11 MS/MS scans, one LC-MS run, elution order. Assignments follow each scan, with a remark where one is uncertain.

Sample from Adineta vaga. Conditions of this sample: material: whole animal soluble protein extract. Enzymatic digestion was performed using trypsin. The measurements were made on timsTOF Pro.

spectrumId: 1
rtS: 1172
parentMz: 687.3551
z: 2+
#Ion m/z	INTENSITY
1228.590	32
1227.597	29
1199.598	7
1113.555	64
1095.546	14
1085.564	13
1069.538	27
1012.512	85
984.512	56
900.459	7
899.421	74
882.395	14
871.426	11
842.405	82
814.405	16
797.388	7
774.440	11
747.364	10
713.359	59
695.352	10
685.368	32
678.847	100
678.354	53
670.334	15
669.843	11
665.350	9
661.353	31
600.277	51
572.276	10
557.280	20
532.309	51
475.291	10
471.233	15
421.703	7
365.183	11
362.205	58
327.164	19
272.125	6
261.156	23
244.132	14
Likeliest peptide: unknown

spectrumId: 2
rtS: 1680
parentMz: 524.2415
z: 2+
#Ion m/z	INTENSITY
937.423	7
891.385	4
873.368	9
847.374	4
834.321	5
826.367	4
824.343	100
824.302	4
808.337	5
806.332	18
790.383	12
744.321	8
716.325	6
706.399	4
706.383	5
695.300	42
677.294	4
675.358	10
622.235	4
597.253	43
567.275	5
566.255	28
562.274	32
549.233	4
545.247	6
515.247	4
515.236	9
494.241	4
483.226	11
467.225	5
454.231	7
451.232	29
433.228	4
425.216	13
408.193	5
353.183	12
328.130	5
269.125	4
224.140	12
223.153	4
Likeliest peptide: no peptide assigned

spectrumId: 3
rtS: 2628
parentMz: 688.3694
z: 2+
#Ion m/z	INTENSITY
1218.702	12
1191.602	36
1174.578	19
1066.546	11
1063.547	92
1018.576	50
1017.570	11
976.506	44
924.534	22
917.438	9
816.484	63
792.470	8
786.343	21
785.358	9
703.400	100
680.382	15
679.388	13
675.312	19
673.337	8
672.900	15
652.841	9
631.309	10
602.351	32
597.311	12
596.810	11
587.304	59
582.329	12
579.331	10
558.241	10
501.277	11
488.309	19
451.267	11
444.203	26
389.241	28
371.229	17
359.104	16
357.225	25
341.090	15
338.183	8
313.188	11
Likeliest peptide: no confident match

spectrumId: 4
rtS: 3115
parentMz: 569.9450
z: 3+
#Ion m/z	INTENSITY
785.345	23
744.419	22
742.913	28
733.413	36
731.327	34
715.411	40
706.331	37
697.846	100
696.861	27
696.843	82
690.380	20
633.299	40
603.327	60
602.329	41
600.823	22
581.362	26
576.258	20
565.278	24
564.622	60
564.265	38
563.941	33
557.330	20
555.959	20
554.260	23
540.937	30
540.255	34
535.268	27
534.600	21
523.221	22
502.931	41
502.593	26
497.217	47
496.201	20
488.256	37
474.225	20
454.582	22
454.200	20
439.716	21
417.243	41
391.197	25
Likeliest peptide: SDIKLPEGDLGQEIR with a calcium ion in place of two protons (+37.947 Da) (unlocalised) (0.40)
Peaks accounted for: 696.84: y(12)++ | 497.22: b(9)++ | 502.93: y(13)+++ 13C | 602.33: y(5)+ | 417.24: y(3)+ | 715.41: y(6)+ | 564.27: prec-NH3+++ | 563.94: prec-H2O+++ | 540.94: y(14)+++ | 502.59: y(13)+++ | 576.26: y(10)++ | 557.33: b(5)+

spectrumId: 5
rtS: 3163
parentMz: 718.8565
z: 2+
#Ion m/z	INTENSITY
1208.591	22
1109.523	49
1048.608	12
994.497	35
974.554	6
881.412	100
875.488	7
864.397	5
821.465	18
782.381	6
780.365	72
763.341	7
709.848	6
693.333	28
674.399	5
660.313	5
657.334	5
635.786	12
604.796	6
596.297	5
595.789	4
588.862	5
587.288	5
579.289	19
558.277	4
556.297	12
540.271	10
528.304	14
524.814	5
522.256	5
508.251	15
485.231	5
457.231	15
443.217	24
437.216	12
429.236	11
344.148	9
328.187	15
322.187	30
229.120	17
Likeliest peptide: AE[Methyl]IDLTSNAADFR (0.85)
Precursor error: +2.9 ppm
Explained intensity: 70%
Peaks accounted for: 881.41: y(8)+ | 780.37: y(7)+ | 1109.52: y(10)+ | 994.50: y(9)+ | 322.19: y(2)+ | 693.33: y(6)+ | 443.22: b(4)+ | 579.29: y(5)+ | 229.12: int ID | 328.19: b(3)+ | 508.25: y(4)+ | 528.30: a(5)+ | 437.22: y(3)+ | 556.30: b(5)+ | 763.34: y(7)-NH3+ | 709.85: prec-H2O++

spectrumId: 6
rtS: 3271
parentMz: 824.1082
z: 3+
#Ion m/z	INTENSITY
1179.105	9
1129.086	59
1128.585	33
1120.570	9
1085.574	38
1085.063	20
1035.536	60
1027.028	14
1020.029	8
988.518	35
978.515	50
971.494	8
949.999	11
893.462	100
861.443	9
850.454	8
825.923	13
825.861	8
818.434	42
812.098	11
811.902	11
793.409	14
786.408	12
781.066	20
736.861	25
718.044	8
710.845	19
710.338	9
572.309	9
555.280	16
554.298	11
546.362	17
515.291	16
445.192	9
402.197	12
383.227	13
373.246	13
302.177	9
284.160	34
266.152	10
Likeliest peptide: LVSVNGISLINC[Carbamidomethyl]EHSEAVSALKK at M+2 (0.70); alternatively LVSVN[Deamidated]GISLINC[Carbamidomethyl]EHSEAVSALKK at M+1 (0.15)
A deamidated peptide is hard to tell from a heavier isotope of the unmodified one.
Peaks accounted for, assuming the first: 893.46: y(16)++ | 1035.54: y(19)++ | 1129.09: y(21)++ 13C | 978.52: y(18)++ | 1085.57: y(20)++ 13C | 1128.59: y(21)++ | 736.86: y(13)++ | 1085.06: y(20)++ | 546.36: y(5)+ | 1027.03: y(19)-NH3++ | 793.41: y(14)++ | 950.00: y(17)++

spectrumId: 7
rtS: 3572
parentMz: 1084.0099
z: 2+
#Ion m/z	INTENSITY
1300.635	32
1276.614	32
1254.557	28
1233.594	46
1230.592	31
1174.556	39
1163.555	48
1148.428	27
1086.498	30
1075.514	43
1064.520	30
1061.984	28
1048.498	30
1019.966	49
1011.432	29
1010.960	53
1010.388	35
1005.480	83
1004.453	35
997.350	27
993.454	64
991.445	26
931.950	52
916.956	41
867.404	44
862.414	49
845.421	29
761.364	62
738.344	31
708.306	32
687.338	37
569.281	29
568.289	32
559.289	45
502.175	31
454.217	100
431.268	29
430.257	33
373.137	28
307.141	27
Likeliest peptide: K[Carbamidomethyl]MLEAMTMAVHEGNIFC[Carbamidomethyl]K (0.55); alternatively KM[Carbamidomethyl]LEAMTMAVHEGNIFC[Carbamidomethyl]K (0.10); alternatively KMLE[Carbamidomethyl]AMTMAVHEGNIFC[Carbamidomethyl]K (0.05)
Same sequence; the site is what is uncertain.
Peaks accounted for, assuming the first: 454.22: y(3)+ | 993.45: b(8)+ | 761.36: b(6)+ | 1010.96: b(17)++ | 862.41: b(7)+ | 1163.56: b(10)+ | 559.29: b(4)+ | 867.40: y(7)+ | 1075.51: prec-NH3++ | 1174.56: y(10)+ | 1004.45: y(8)+ | 1300.64: b(11)+ | 1086.50: y(9)-NH3+ | 307.14: y(2)+ | 991.45: y(17)++

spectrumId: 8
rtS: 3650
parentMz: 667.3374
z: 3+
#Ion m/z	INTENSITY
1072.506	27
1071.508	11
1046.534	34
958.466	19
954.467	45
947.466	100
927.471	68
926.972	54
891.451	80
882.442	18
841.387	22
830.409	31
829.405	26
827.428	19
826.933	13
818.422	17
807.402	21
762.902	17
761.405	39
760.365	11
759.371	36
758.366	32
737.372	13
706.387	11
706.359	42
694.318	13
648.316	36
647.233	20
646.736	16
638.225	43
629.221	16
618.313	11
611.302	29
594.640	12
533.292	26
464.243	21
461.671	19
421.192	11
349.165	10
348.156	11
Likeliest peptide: unassigned

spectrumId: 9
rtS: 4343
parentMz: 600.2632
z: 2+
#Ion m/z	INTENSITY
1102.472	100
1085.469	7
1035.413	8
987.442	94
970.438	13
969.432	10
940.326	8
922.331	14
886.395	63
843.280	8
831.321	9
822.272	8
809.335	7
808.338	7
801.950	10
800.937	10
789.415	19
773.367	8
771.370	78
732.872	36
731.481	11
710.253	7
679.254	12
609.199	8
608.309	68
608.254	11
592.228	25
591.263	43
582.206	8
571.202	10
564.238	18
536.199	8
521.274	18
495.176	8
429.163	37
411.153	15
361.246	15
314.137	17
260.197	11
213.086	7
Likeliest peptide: PDTDYSC[Carbamidomethyl]TIK (0.99)
Precursor error: -4.8 ppm
Explained intensity: 75%
Peaks accounted for: 1102.47: y(9)+ | 987.44: y(8)+ | 771.37: y(6)+ | 608.31: y(5)+ | 886.40: y(7)+ | 591.26: prec-H2O++ | 429.16: b(4)+ | 592.23: b(5)+ | 521.27: y(4)+ | 314.14: b(3)+ | 361.25: y(3)+ | 411.15: b(4)-H2O+ | 922.33: b(8)-H2O+ | 970.44: y(8)-NH3+ | 679.25: b(6)+ | 260.20: y(2)+ | 969.43: y(8)-H2O+ | 940.33: b(8)+ | 1035.41: b(9)-H2O+ | 213.09: b(2)+

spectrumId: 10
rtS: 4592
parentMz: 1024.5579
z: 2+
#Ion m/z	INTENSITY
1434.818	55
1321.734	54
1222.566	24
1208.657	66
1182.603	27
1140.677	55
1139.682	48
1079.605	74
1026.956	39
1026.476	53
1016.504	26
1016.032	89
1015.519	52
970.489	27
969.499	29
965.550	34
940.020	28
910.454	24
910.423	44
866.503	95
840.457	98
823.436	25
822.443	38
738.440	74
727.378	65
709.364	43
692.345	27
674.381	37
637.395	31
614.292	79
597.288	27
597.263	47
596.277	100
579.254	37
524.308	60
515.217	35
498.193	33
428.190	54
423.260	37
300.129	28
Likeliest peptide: GNQQSVLLENVQTLTLYK (0.99)
Precursor error: +3.1 ppm
Explained intensity: 71%
Peaks accounted for: 596.28: b(6)-H2O+ | 840.46: b(8)+ | 866.50: y(7)+ | 1016.03: prec-NH3++ | 614.29: b(6)+ | 738.44: y(6)+ | 1079.61: y(9)+ | 1208.66: y(10)+ | 727.38: b(7)+ | 524.31: y(4)+ | 1434.82: y(12)+ | 428.19: b(4)+ | 1321.73: y(11)+ | 597.26: b(6)-NH3+ | 709.36: b(7)-H2O+ | 822.44: b(8)-H2O+ | 423.26: y(3)+ | 515.22: b(5)+ | 965.55: y(8)+ | 498.19: b(5)-NH3+ | 637.40: y(5)+ | 969.50: b(9)+ | 300.13: b(3)+ | 1182.60: b(11)+ | 823.44: b(8)-NH3+

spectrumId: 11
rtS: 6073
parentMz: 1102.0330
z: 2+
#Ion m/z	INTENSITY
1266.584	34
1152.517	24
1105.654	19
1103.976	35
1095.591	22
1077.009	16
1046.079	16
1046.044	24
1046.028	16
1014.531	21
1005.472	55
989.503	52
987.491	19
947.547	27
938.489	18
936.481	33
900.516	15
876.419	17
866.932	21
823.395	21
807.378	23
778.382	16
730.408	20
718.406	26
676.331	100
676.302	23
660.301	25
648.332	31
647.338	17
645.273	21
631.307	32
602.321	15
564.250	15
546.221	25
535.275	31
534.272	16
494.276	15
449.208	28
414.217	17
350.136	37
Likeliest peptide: DAYVNLFLNFENDLMDIR at M+1 (0.99)
Explained intensity: 44%
Peaks accounted for: 676.33: b(6)+ | 1005.47: y(8)+ | 350.14: b(3)+ | 1266.58: y(10)+ | 936.48: b(8)+ | 535.28: y(4)+ 13C | 648.33: a(6)+ | 449.21: b(4)+ | 546.22: b(5)-NH3+ | 1152.52: y(9)+ | 823.40: b(7)+ | 876.42: y(7)+ | 534.27: y(4)+